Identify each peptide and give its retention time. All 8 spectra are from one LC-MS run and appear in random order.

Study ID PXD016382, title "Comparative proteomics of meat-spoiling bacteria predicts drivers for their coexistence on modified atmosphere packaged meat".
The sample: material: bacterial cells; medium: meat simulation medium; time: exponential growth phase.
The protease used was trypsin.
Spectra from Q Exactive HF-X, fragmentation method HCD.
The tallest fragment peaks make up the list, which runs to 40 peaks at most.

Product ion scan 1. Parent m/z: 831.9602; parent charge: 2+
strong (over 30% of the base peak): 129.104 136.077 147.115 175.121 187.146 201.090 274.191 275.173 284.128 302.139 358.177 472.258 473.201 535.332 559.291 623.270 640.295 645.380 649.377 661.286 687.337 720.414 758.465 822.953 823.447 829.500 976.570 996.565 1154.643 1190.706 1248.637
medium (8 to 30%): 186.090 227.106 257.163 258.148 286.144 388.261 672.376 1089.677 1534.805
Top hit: KGGDDTLFALTNGVVR - 90%
Annotated peaks:
  175.121 y1
  257.163 y2-NH3
  274.191 y2
  358.177 b4
  473.201 b5
  645.380 y6
  687.337 b7
  758.465 y7
  822.953 precursor-H2O^2+
  823.447 precursor-NH3^2+
  829.500 y8
  976.570 y9
  1190.706 y11
  1534.805 y15
Looks chimeric with: QVHGAM(+15.99)PETGENAGTYLANFLQK [z=3] - y1 147.115, y2 275.173, y3 388.261, y4 535.332, b6 640.295, y5 649.377, y6 720.414, y8 996.565, y10 1154.643
Elution time: 53.7 minutes

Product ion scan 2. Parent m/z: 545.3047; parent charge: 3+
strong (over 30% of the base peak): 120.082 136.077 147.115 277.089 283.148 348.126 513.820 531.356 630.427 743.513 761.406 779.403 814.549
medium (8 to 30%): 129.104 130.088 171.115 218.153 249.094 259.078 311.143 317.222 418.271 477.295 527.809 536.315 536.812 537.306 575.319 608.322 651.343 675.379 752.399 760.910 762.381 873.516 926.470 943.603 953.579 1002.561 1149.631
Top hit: IGNSLFEADKVELAK - 99%
Annotated peaks:
  120.082 immonium F
  129.104 y1-H2O
  130.088 y1-NH3
  147.115 y1
  171.115 b2
  218.153 y2
  575.319 y10^2+
  675.379 y12^2+
  752.399 y14-NH3^2+
  760.910 y14^2+
  761.406 y14^2+ isotope
  873.516 y8
  1002.561 y9
  1149.631 y10
Looks chimeric with: M(+15.99)EALVLTGIK [z=2] - b2 277.089, y3 317.222, b3 348.126, y4 418.271, y5 531.356, y6 630.427, y7 743.513, y8 814.549
Elution time: 50.6 minutes

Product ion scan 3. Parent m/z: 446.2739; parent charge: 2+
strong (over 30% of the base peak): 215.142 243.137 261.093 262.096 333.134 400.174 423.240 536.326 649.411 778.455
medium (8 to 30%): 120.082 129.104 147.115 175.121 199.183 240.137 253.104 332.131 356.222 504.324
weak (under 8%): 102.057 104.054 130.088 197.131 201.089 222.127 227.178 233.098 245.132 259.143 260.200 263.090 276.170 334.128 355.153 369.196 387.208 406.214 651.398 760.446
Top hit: LELIFTR - 99%
Annotated peaks:
  102.057 immonium E
  120.082 immonium F
  175.121 y1
  199.183 int. LI-CO
  215.142 a2
  227.178 int. LI
  243.137 b2
  259.143 y2-NH3
  276.170 y2
  356.222 b3
  406.214 y3-NH3
  423.240 y3
  536.326 y4
  649.411 y5
  760.446 y6-H2O
  778.455 y6
Elution time: 52.7 minutes

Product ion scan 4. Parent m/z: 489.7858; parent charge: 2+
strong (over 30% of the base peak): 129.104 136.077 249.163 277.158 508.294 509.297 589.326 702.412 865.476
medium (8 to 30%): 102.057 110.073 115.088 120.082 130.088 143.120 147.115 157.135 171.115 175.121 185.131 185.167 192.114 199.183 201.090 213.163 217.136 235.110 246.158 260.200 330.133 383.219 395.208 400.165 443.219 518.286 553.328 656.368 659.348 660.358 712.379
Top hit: IYLAEEIK - 99%
Annotated peaks:
  102.057 immonium E
  129.104 y1-H2O
  130.088 y1-NH3
  136.077 immonium Y
  147.115 y1
  157.135 int. LA-CO
  185.131 int. LA
  201.090 int. AE
  249.163 a2
  260.200 y2
  277.158 b2
  330.133 int. AEE
  443.219 int. LAEE
  518.286 y4
  589.326 y5
  702.412 y6
  865.476 y7
Elution time: 44.9 minutes

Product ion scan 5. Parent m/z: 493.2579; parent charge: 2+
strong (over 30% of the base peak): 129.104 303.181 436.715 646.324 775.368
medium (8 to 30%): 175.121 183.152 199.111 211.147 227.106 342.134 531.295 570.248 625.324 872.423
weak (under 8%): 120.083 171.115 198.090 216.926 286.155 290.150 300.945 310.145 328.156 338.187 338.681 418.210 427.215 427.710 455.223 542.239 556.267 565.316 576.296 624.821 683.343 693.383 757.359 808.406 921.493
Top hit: LPEDIDQR - 99%
Annotated peaks:
  175.121 y1
  183.152 a2
  199.111 int. PE-CO
  211.147 b2
  227.106 int. PE
  286.155 y2-NH3
  303.181 y2
  342.134 int. PED
  418.210 y3
  427.710 y7-H2O^2+
  436.715 y7^2+
  455.223 b4
  531.295 y4
  570.248 int. PEDID
  646.324 y5
  757.359 y6-H2O
  775.368 y6
  872.423 y7
Elution time: 33.3 minutes

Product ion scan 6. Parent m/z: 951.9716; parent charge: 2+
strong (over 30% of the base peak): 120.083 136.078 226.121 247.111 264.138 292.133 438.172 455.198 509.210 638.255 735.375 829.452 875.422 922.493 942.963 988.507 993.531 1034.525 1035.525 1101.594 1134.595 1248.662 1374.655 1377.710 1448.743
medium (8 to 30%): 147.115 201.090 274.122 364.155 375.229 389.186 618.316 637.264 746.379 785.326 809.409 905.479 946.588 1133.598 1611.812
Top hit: QYYAEFLIEQNELDK - 99%
Annotated peaks:
  120.083 immonium F
  136.078 immonium Y
  147.115 y1
  201.090 int. AE
  264.138 a2
  274.122 b2-H2O
  292.133 b2
  364.155 int. YAE
  375.229 y3
  438.172 b3-NH3
  455.198 b3
  509.210 b4-NH3
  618.316 y5
  637.264 b5-H2O
  638.255 b5-NH3
  746.379 y6
  785.326 b6-NH3
  875.422 y7
  942.963 precursor-H2O^2+
  988.507 y8
  1101.594 y9
  1248.662 y10
  1377.710 y11
  1448.743 y12
  1611.812 y13
Looks chimeric with: DIAMHVAAIAPQYVSDDEVPTEVVER [z=3] - b8 809.409, y7 829.452, b9 922.493, b10 993.531, y12 1374.655
Elution time: 55.7 minutes

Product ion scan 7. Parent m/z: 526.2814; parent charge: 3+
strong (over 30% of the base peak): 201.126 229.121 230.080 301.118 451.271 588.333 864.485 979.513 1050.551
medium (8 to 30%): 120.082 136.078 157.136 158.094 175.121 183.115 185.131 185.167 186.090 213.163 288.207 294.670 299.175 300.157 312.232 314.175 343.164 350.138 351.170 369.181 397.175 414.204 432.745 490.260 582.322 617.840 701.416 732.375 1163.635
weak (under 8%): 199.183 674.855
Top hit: IDNAIADYLHYIR - 99%
Annotated peaks:
  136.078 immonium Y
  157.136 int. AI-CO
  158.094 y1-NH3
  175.121 y1
  185.131 int. AI
  186.090 int. NA
  201.126 a2
  229.121 b2
  230.080 int. DN
  288.207 y2
  294.670 y4^2+
  299.175 int. NAI
  300.157 int. IAD
  301.118 int. DNA
  343.164 b3
  350.138 int. ADY
  397.175 b4-NH3
  414.204 b4
  432.745 y6^2+
  451.271 y3
  490.260 y7^2+
  582.322 y9^2+
  588.333 y4
  617.840 y10^2+
  701.416 y5
  732.375 y12^2+
  864.485 y6
  979.513 y7
  1050.551 y8
  1163.635 y9
Elution time: 56.9 minutes

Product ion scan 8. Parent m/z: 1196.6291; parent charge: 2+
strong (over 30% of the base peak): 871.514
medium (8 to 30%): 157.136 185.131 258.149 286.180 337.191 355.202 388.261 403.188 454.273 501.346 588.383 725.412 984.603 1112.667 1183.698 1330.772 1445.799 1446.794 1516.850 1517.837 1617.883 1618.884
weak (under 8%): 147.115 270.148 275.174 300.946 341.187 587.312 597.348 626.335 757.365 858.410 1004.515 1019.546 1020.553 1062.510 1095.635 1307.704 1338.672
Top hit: AITSVDGMTADFAQLPWSLLQK - 99%
Annotated peaks:
  147.115 y1
  157.136 a2
  185.131 b2
  258.149 y2-NH3
  275.174 y2
  286.180 b3
  355.202 b4-H2O
  388.261 y3
  403.188 int. TSVD
  454.273 b5-H2O
  501.346 y4
  587.312 b6
  588.383 y5
  597.348 int. PWSLL
  725.412 int. PWSLLQ
  757.365 b8-H2O
  858.410 b9-H2O
  871.514 y7
  984.603 y8
  1095.635 y9-NH3
  1112.667 y9
  1183.698 y10
  1330.772 y11
  1445.799 y12
  1446.794 y12 isotope
  1516.850 y13
  1617.883 y14
  1618.884 y14 isotope
Elution time: 69.2 minutes